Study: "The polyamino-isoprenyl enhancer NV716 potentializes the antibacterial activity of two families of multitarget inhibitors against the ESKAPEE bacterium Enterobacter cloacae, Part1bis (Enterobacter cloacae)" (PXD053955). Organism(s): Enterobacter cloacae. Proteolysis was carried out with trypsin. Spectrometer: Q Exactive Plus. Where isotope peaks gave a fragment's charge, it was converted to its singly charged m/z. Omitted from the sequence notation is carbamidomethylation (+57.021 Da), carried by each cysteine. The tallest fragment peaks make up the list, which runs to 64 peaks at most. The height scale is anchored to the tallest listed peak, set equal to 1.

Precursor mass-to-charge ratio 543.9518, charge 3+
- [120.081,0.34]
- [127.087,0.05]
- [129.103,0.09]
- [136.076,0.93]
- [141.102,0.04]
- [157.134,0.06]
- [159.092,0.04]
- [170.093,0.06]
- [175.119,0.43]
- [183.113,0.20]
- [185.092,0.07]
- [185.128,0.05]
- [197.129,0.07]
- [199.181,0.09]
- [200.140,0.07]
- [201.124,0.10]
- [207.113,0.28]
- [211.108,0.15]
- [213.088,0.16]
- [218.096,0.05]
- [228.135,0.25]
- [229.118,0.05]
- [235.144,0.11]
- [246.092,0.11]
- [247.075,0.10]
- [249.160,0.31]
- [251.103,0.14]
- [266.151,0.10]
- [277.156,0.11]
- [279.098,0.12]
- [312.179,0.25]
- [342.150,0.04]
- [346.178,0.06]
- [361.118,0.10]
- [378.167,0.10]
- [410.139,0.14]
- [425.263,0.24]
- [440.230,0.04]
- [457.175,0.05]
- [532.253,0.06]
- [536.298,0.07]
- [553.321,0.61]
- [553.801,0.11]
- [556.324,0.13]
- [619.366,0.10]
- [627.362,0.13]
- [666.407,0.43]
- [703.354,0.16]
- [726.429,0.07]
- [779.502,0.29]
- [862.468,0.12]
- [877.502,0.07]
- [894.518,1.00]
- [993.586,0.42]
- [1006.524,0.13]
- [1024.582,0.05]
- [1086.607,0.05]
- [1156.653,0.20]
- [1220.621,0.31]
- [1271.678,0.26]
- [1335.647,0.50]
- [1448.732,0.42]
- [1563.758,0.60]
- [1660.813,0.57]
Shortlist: {"LNMDYVDLLQIHR": "99%"}
Modifications: none; Calculated mass: 1628.8345 Da; Cleavages seen: 10 of 12
Peak labels:
- [120.081,0.34] = ?
- [127.087,0.05] = ?
- [129.103,0.09] = ?
- [136.076,0.93] = Y immonium
- [141.102,0.04] = ?
- [157.134,0.06] = ?
- [159.092,0.04] = ?
- [170.093,0.06] = ?
- [175.119,0.43] = y1
- [183.113,0.20] = ?
- [185.092,0.07] = ?
- [185.128,0.05] = ?
- [197.129,0.07] = ?
- [199.181,0.09] = ?
- [200.140,0.07] = a2
- [201.124,0.10] = internal DL-CO
- [207.113,0.28] = ?
- [211.108,0.15] = b2-NH3
- [213.088,0.16] = ?
- [218.096,0.05] = internal NM-CO
- [228.135,0.25] = b2
- [229.118,0.05] = internal DL
- [235.144,0.11] = ?
- [246.092,0.11] = internal NM
- [247.075,0.10] = internal MD
- [249.160,0.31] = ?
- [251.103,0.14] = internal DY-CO
- [266.151,0.10] = ?
- [277.156,0.11] = ?
- [279.098,0.12] = internal DY
- [312.179,0.25] = y2
- [342.150,0.04] = b3-NH3
- [346.178,0.06] = ?
- [361.118,0.10] = internal NMD
- [378.167,0.10] = internal DYV
- [410.139,0.14] = internal MDY
- [425.263,0.24] = y3
- [440.230,0.04] = ?
- [457.175,0.05] = b4-NH3
- [532.253,0.06] = ?
- [536.298,0.07] = y4-NH3
- [553.321,0.61] = y4
- [553.801,0.11] = ?
- [556.324,0.13] = ?
- [619.366,0.10] = ?
- [627.362,0.13] = ?
- [666.407,0.43] = y5
- [703.354,0.16] = ?
- [726.429,0.07] = ?
- [779.502,0.29] = ?
- [862.468,0.12] = ?
- [877.502,0.07] = ?
- [894.518,1.00] = y7
- [993.586,0.42] = y8
- [1006.524,0.13] = ?
- [1024.582,0.05] = ?
- [1086.607,0.05] = ?
- [1156.653,0.20] = y9
- [1220.621,0.31] = ?
- [1271.678,0.26] = y10
- [1335.647,0.50] = ?
- [1448.732,0.42] = ?
- [1563.758,0.60] = ?
- [1660.813,0.57] = ?